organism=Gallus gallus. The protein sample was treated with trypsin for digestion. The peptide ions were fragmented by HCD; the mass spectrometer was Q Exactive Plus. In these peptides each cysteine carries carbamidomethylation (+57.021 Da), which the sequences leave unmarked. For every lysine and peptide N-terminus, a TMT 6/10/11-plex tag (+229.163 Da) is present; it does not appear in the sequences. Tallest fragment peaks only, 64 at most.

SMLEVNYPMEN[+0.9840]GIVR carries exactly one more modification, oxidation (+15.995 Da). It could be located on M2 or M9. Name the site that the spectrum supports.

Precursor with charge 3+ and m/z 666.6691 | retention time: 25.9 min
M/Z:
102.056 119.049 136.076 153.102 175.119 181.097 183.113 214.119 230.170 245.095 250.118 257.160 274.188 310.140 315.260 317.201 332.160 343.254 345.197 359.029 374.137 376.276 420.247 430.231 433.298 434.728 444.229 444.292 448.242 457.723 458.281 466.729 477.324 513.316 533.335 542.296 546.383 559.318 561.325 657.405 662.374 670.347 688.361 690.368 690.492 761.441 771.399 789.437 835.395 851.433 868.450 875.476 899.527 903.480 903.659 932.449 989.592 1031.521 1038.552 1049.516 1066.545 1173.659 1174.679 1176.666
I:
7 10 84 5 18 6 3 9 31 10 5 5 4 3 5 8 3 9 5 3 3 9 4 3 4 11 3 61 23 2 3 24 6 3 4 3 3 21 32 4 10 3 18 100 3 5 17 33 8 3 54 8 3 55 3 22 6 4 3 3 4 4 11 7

With the modification on M9 there is a fit to b4 at 690.368, b5 at 789.437 and b6 at 903.480; with it on M2 there is not. The modification sits at M9, so the peptide is SMLEVNYPM[+15.9949]EN[+0.9840]GIVR.

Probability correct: 98%
Interpreted peaks: b4 (690.368), imm Y (136.076), y4 (444.292), b6 (903.480), y8-64 (868.450), b5 (789.437), b3 (561.325), cleaved tag (230.170), y8^2+ (466.729), b2 (448.242), y8 (932.449), y5 (559.318), y6 (688.361), y1 (175.119), y7-64 (771.399), y8-64^2+ (434.728), int. PM[+15.9949] (245.095), a4 (662.374), int. VN (214.119), y7 (835.395), b1 (317.201), imm E (102.056), y2-17 (257.160), a5 (761.441), y2 (274.188), y9-64 (1031.521), a3 (533.335), a2 (420.247), b7 (1066.545), a7 (1038.552), int. PM[+15.9949]E (374.137), y6-18 (670.347), y5-17 (542.296), b7-17 (1049.516), b2-18 (430.231), y8-18^2+ (457.723)